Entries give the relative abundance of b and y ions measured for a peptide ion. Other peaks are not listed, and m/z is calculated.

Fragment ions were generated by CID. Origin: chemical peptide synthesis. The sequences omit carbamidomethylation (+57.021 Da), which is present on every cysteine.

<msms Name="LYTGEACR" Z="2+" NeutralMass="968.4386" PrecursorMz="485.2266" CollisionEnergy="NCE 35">
<ions>
<ion mz="175.119" intensity="1" annotation="y1+"/>
<ion mz="268.118" intensity="1" annotation="y4++"/>
<ion mz="277.155" intensity="25" annotation="b2+"/>
<ion mz="296.629" intensity="1" annotation="y5++"/>
<ion mz="335.150" intensity="2" annotation="y2+"/>
<ion mz="347.153" intensity="6" annotation="y6++"/>
<ion mz="378.202" intensity="12" annotation="b3+"/>
<ion mz="406.187" intensity="7" annotation="y3+"/>
<ion mz="428.685" intensity="3" annotation="y7++"/>
<ion mz="435.224" intensity="1" annotation="b4+"/>
<ion mz="535.229" intensity="4" annotation="y4+"/>
<ion mz="564.266" intensity="3" annotation="b5+"/>
<ion mz="592.251" intensity="21" annotation="y5+"/>
<ion mz="635.304" intensity="1" annotation="b6+"/>
<ion mz="693.298" intensity="100" annotation="y6+"/>
<ion mz="795.334" intensity="1" annotation="b7+"/>
<ion mz="856.362" intensity="2" annotation="y7+"/>
</ions>
</msms>

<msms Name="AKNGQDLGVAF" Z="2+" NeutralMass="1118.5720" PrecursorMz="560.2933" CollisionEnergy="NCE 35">
<ions>
<ion mz="166.086" intensity="12" annotation="y1+"/>
<ion mz="200.139" intensity="4" annotation="b2+"/>
<ion mz="237.123" intensity="53" annotation="y2+"/>
<ion mz="250.135" intensity="1" annotation="b5++"/>
<ion mz="307.648" intensity="1" annotation="b6++"/>
<ion mz="314.182" intensity="1" annotation="b3+"/>
<ion mz="336.192" intensity="2" annotation="y3+"/>
<ion mz="364.190" intensity="1" annotation="b7++"/>
<ion mz="371.204" intensity="1" annotation="b4+"/>
<ion mz="393.213" intensity="12" annotation="y4+"/>
<ion mz="442.235" intensity="11" annotation="b9++"/>
<ion mz="477.754" intensity="48" annotation="b10++"/>
<ion mz="499.262" intensity="9" annotation="b5+"/>
<ion mz="506.297" intensity="7" annotation="y5+"/>
<ion mz="524.775" intensity="1" annotation="y10++"/>
<ion mz="614.289" intensity="9" annotation="b6+"/>
<ion mz="621.324" intensity="7" annotation="y6+"/>
<ion mz="727.373" intensity="30" annotation="b7+"/>
<ion mz="749.383" intensity="2" annotation="y7+"/>
<ion mz="784.395" intensity="7" annotation="b8+"/>
<ion mz="806.404" intensity="2" annotation="y8+"/>
<ion mz="883.463" intensity="100" annotation="b9+"/>
<ion mz="920.447" intensity="12" annotation="y9+"/>
<ion mz="954.500" intensity="36" annotation="b10+"/>
<ion mz="1048.542" intensity="1" annotation="y10+"/>
</ions>
</msms>

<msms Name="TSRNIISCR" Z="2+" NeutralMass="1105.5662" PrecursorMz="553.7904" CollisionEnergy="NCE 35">
<ions>
<ion mz="175.119" intensity="12" annotation="y1+"/>
<ion mz="189.087" intensity="5" annotation="b2+"/>
<ion mz="230.119" intensity="5" annotation="b4++"/>
<ion mz="268.136" intensity="2" annotation="y4++"/>
<ion mz="335.150" intensity="7" annotation="y2+"/>
<ion mz="343.203" intensity="5" annotation="b6++"/>
<ion mz="345.188" intensity="14" annotation="b3+"/>
<ion mz="422.182" intensity="33" annotation="y3+"/>
<ion mz="459.231" intensity="21" annotation="b4+"/>
<ion mz="459.751" intensity="21" annotation="y7++"/>
<ion mz="466.735" intensity="7" annotation="b8++"/>
<ion mz="503.267" intensity="19" annotation="y8++"/>
<ion mz="535.266" intensity="100" annotation="y4+"/>
<ion mz="572.315" intensity="9" annotation="b5+"/>
<ion mz="648.350" intensity="21" annotation="y5+"/>
<ion mz="685.399" intensity="43" annotation="b6+"/>
<ion mz="762.393" intensity="50" annotation="y6+"/>
<ion mz="772.431" intensity="15" annotation="b7+"/>
<ion mz="918.494" intensity="3" annotation="y7+"/>
<ion mz="932.462" intensity="21" annotation="b8+"/>
<ion mz="1005.526" intensity="1" annotation="y8+"/>
</ions>
</msms>

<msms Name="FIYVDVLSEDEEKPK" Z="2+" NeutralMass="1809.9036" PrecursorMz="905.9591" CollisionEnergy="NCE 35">
<ions>
<ion mz="261.160" intensity="6" annotation="b2+"/>
<ion mz="372.261" intensity="8" annotation="y3+"/>
<ion mz="424.223" intensity="33" annotation="b3+"/>
<ion mz="437.711" intensity="3" annotation="y7++"/>
<ion mz="481.227" intensity="9" annotation="y8++"/>
<ion mz="501.303" intensity="11" annotation="y4+"/>
<ion mz="523.292" intensity="12" annotation="b4+"/>
<ion mz="587.304" intensity="5" annotation="y10++"/>
<ion mz="630.346" intensity="20" annotation="y5+"/>
<ion mz="638.318" intensity="36" annotation="b5+"/>
<ion mz="694.351" intensity="20" annotation="y12++"/>
<ion mz="737.387" intensity="39" annotation="b6+"/>
<ion mz="745.373" intensity="31" annotation="y6+"/>
<ion mz="775.883" intensity="98" annotation="y13++"/>
<ion mz="784.380" intensity="8" annotation="b13++"/>
<ion mz="832.425" intensity="14" annotation="y14++"/>
<ion mz="850.471" intensity="29" annotation="b7+"/>
<ion mz="874.415" intensity="54" annotation="y7+"/>
<ion mz="937.503" intensity="9" annotation="b8+"/>
<ion mz="961.447" intensity="94" annotation="y8+"/>
<ion mz="1066.546" intensity="7" annotation="b9+"/>
<ion mz="1074.531" intensity="100" annotation="y9+"/>
<ion mz="1173.600" intensity="44" annotation="y10+"/>
<ion mz="1181.573" intensity="28" annotation="b10+"/>
<ion mz="1288.627" intensity="84" annotation="y11+"/>
<ion mz="1310.615" intensity="11" annotation="b11+"/>
<ion mz="1387.695" intensity="21" annotation="y12+"/>
<ion mz="1439.658" intensity="26" annotation="b12+"/>
<ion mz="1550.758" intensity="19" annotation="y13+"/>
<ion mz="1567.753" intensity="15" annotation="b13+"/>
<ion mz="1663.843" intensity="3" annotation="y14+"/>
<ion mz="1664.805" intensity="8" annotation="b14+"/>
</ions>
</msms>